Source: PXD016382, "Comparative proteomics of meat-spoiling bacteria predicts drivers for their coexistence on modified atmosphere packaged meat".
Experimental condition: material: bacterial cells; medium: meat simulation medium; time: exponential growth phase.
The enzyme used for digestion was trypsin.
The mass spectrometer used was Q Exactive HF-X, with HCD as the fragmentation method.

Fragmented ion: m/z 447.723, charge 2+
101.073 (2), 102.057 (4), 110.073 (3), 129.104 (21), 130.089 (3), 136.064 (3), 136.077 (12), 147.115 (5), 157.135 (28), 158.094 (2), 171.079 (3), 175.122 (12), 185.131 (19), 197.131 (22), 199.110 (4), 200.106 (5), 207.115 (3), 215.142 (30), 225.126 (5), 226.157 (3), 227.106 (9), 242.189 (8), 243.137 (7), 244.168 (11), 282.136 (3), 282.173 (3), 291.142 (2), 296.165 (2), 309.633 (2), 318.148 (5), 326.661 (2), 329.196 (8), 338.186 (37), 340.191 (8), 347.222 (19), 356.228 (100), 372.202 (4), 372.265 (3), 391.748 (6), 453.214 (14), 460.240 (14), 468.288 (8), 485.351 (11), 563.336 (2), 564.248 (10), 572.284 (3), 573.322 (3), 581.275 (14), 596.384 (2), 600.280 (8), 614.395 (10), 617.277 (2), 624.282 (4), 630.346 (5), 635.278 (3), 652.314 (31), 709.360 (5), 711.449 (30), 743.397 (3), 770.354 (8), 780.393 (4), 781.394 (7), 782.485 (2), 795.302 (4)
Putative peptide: ELAQDYR - 90%
Chemical formula: C38H59N11O14
Explained intensity: 31%
Bond coverage: 5 of 6
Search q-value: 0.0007
Precursor neutral mass: 893.431 Da
Stretches of unproven order: E1-L2
Peak annotations: y1+ 175.122, y2+ 338.186, y3+ 453.214, y4+ 581.275, y4++ 291.142, y5+ 652.314, y5++ 326.661, b2+ 243.137, y1-NH3+ 158.094, y4-NH3+ 564.248, y4-H2O++ 282.136, y5-NH3++ 318.148, b2-H2O+ 225.126, b3-H2O+ 296.165, a1+ 102.057, a2+ 215.142, imm. Q 101.073, imm. Y 136.077
Likely co-fragmented peptide: IAPELKPK/2 at m/z 448.29, with y1+ 147.115, b2+ 185.131, y2+ 244.168, y3+ 372.265, y4+ 485.351, y5+ 614.395, y6+ 711.449, y7+ 782.485